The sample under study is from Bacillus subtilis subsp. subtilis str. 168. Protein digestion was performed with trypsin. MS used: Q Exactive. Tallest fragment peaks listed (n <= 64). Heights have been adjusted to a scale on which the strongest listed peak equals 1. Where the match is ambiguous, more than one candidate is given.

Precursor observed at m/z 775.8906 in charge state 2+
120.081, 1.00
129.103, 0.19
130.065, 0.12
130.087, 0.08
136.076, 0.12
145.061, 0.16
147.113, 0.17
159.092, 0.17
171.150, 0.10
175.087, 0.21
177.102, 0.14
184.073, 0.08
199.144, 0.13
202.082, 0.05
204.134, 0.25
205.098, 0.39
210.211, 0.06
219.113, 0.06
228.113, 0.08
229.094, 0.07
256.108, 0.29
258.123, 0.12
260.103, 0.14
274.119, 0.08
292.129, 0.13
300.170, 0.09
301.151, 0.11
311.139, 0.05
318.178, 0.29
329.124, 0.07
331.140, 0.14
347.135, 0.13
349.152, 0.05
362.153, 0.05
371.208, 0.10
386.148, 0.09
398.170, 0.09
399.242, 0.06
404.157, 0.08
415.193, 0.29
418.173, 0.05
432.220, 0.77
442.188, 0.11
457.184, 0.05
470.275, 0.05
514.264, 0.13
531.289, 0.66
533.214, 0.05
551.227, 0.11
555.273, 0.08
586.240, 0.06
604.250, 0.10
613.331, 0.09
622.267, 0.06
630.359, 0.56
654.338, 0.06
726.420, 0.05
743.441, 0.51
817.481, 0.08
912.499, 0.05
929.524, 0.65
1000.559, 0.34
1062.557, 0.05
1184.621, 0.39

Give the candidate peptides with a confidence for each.
FGSGW[Oxidation]AWLVVNNGK, good

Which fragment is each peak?
147.11 is y1, 204.13 is y2, 318.18 is y3, 432.22 is y4, 531.29 is y5, 630.36 is y6, 743.44 is y7, 929.52 is y8, 1000.56 is y9, 205.10 is b2, 292.13 is b3, 349.15 is b4, 551.23 is b5, 622.27 is b6, 129.10 is y1-H2O, 130.09 is y1-NH3, 301.15 is y3-NH3, 415.19 is y4-NH3, 514.26 is y5-NH3, 613.33 is y6-NH3, 726.42 is y7-NH3, 912.50 is y8-NH3, 274.12 is b3-H2O, 331.14 is b4-H2O, 533.21 is b5-H2O, 604.25 is b6-H2O, 177.10 is a2, 145.06 is int. GS, 171.15 is int. VV-CO, 184.07 is int. GSG-H2O, 199.14 is int. VV, 202.08 is int. GSG, 229.09 is int. NN, 258.12 is int. AW, 260.10 is int. GW[Oxidation], 300.17 is int. WL, 329.12 is int. SGW[Oxidation]-H2O, 347.14 is int. SGW[Oxidation], 371.21 is int. AWL, 399.24 is int. WLV, 404.16 is int. GSGW[Oxidation], 418.17 is int. SGW[Oxidation]A, 470.28 is int. AWLV, 120.08 is Imm-F, 159.09 is Imm-W

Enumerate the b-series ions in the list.
b2, b3, b4, b5 and b6.

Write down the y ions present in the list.
y1, y2, y3, y4, y5, y6, y7, y8 and y9.

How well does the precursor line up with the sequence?
The theoretical value, m/z 775.8912, yields a relative error of -0.7 ppm.

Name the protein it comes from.
Superoxide dismutase [Mn] (sodA, P54375), residues 127 to 140.